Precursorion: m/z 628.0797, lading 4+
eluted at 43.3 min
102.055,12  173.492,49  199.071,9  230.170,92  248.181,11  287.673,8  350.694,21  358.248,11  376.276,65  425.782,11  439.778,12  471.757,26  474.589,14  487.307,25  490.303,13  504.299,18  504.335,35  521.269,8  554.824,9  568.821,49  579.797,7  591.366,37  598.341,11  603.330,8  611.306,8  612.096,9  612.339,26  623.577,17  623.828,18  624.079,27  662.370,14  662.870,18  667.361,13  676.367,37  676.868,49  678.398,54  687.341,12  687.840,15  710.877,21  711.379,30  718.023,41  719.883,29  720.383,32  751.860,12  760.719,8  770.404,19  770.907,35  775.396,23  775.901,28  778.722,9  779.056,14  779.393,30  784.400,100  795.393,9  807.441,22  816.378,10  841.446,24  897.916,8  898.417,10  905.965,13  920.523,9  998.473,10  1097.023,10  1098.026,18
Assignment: [TMT6plex]-QK[TMT6plex]YEESQSELESSQK[TMT6plex] and a sodium ion in place of a proton (+21.982 Da), position not fixed by the fragments
Conf.: good, 90%
Labelled peaks:
102.055	imm E
230.170	intact tag
287.673	y3-NH3++
358.248	b2++
376.276	y1
439.778	b3++
471.757	y6++
487.307	y2-NH3
504.299	b4++
504.335	y2
568.821	b5++
579.797	y8++
591.366	y3
603.330	b6-H2O++
612.339	b6++
623.577	precursor-H2O++++
623.828	precursor-NH3++++
624.079	precursor-NH3++++ iso1
667.361	b7-H2O++
676.367	b7++
676.868	b7++ iso1
678.398	y4
687.341	y10++
687.840	y10++ iso1
710.877	b8-H2O++
711.379	b8-H2O++ iso1
718.023	y14+++
719.883	b8++
720.383	b8++ iso1
751.860	y11++
775.396	b9-H2O++
775.901	b9-H2O++ iso1
784.400	b9++
816.378	y12++
897.916	y13++
898.417	y13++ iso1

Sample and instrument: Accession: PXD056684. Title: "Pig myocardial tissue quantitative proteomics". Species sampled: Sus scrofa domesticus. Sample details: strain: Large White; material: myocardial tissue. Digested with trypsin. Note that the data were acquired on Orbitrap Fusion with HCD fragmentation.